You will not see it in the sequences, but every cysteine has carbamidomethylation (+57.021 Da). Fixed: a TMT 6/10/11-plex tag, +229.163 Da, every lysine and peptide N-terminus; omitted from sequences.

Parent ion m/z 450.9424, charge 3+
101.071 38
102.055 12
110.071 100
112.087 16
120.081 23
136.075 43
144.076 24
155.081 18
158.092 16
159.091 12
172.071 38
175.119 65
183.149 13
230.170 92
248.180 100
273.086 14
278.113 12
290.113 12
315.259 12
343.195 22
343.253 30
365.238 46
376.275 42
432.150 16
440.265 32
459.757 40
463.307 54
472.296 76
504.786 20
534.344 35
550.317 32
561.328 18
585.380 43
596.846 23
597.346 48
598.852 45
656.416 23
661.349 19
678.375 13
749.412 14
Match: IELSKM[+15.9949]R
Reliability: very likely, 95%
Chemical formula: C53[13C]8H109N13[15N]2O16S; Calculated monoisotopic mass: 1349.8107 Da; Error: -3.9 ppm; Matched intensity: 32%; Cleavages seen: 4 of 6; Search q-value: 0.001; Residues the ladder does not order: S4-M6
Explained peaks: immonium E = 102.055 | immonium R-NH3 = 112.087 | y1-NH3 = 158.092 | y1 = 175.119 | tag ion = 230.170 | a1 = 315.259 | b1 = 343.253 | y5^2 = 440.265 | b2 = 472.296 | y6^2 = 504.786 | b3 = 585.380 | y4-NH3 = 749.412

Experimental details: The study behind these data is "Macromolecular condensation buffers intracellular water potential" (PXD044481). The sample comes from Mus musculus. Primary mouse lung fibroblasts were adapted for two weeks to different temperatures and medium osmolarities to study proteome and phosphoproteome adaptation to changes in water potential. Ten samples (five conditions in duplicate) were TMT-labelled, pooled and fractionated. The sample: material: primary lung fibroblasts; tmt channels: control, hypoosmotic, hyperosmotic, low temperature, high temperature (duplicates) mixed in one run. Digestion: trypsin. Which instrument and fragmentation? Q Exactive and HCD.